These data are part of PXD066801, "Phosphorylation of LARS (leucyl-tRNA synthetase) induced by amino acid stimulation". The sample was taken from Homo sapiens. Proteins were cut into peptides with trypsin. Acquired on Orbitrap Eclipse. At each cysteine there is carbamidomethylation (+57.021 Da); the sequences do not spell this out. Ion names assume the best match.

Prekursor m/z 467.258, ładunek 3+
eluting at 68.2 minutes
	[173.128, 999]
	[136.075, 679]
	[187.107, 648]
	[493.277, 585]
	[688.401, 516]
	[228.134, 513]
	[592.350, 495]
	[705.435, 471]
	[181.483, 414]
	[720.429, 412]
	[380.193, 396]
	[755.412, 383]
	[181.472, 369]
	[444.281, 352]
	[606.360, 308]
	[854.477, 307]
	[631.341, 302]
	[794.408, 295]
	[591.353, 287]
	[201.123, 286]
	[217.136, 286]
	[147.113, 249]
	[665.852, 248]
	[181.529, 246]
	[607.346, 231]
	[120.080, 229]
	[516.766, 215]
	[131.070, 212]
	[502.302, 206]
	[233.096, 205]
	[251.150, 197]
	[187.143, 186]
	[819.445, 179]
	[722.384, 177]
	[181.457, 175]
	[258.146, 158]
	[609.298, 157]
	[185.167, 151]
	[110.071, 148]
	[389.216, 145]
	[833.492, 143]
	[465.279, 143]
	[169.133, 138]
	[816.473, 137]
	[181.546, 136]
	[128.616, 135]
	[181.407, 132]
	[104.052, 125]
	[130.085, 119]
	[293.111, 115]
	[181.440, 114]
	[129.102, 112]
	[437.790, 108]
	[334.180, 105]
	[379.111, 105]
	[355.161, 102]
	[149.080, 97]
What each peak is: 147.11 [y1] | 389.22 [y3] | 502.30 [y4] | 631.34 [y5] | 794.41 [y6] | 251.15 [b2] | 380.19 [b3] | 493.28 [b4] | 606.36 [b5] | 129.10 [y1-H2O] | 130.09 [y1-NH3] | 258.15 [y2-NH3] | 465.28 [a4] | 110.07 [imm(H)] | 136.08 [imm(Y)]
Ranked matches:
1) HLEIIYEINQK [near certain, 99%]
Mods: none | Monoisotopic mass: 1398.7507 Da | Intensity explained: 27% | Bonds covered: 8 of 10 | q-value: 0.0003 | Precursor neutral mass: 1398.752 Da | Order not shown by the fragments: H1-L2, N9-Q10